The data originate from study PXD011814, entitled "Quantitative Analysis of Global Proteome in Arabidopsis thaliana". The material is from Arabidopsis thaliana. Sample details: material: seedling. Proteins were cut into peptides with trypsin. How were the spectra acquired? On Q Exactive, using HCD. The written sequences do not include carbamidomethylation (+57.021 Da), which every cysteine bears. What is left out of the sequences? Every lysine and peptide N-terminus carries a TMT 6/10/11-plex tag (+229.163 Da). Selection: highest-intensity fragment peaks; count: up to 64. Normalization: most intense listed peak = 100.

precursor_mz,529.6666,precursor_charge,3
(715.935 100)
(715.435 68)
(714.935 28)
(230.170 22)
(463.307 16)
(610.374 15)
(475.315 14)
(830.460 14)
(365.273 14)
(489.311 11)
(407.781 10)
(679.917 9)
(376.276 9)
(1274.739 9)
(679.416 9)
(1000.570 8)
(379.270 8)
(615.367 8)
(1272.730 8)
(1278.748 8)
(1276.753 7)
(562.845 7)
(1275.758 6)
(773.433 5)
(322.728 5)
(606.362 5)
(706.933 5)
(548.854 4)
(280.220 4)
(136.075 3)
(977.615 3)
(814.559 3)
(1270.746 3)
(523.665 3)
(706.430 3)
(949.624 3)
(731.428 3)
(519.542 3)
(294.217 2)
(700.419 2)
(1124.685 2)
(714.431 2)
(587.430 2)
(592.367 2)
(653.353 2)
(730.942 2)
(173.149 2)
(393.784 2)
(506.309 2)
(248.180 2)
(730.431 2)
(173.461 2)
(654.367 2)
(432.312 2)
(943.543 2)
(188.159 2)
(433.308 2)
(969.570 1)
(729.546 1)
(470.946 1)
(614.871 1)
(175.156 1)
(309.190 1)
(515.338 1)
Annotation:
y1 +K 376.276
y2 +S 463.307
y3 +F 610.374
y4 +Y 773.433
y5 +G 830.460
y6 +L 943.543
y7 +G 1000.570
b1 +K 587.430
b1(2+) 294.217
b2(2+) +G 322.728
b3(2+) +L 379.270
b4 +G 814.559
b4(2+) 407.781
b5 +Y 977.615
b5(2+) 489.311
b6 +F 1124.685
b6(2+) 562.845
b7(2+) +S 606.362
y3-H2O 592.367
a5 949.624
precursor-H2O(3+) 523.665
Y immonium 136.075
intact tag 230.170
Peptide call: KGLGYFSK
Conf.: 99%
Calculated monoisotopic mass: 1585.9800 Da
Mass error: -1.3 ppm
Bonds covered: 7 of 7
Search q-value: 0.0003
Source protein: ATP synthase subunit a, chloroplastic (atpI, P56758)
Protein positions: 158-165
Neutral mass: 1585.978 Da
Order taken from the database: none